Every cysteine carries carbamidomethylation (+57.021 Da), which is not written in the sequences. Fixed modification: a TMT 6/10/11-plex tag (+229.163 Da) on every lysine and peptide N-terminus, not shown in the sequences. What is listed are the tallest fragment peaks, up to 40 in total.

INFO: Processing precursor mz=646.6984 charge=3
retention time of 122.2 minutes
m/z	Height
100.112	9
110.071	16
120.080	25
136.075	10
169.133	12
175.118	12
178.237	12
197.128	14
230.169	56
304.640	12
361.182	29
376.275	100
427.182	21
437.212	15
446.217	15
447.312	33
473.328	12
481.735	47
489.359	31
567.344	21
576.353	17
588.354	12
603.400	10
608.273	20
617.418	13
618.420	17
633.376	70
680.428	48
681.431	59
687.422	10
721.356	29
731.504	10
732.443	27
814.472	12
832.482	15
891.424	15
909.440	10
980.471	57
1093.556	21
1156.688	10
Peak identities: 376.28 is y_1 +K, 447.31 is y_2 +A, 576.35 is y_3 +E, 633.38 is y_4 +G, 732.44 is y_5 +V, 608.27 is b_3 +CM(ox)A, 721.36 is b_4 +L, 909.44 is b_6 +ST, 980.47 is b_7 +A, 1093.56 is b_8 +I, 891.42 is b_6-H2O, 230.17 is intact tag
First choice: CM(ox)ALSTAILVGEAK - 0.99
Theoretical neutral mass: 1937.0732 Da; Share of listed intensity explained: 46%; Order not shown by the fragments: C1-A3, S5-T6

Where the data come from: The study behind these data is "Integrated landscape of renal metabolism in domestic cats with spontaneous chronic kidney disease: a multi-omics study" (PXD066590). Sample organism: Felis catus. Conditions of this sample: material: kidney cortex. Proteolytic enzyme: trypsin. Recorded on Orbitrap Fusion Lumos.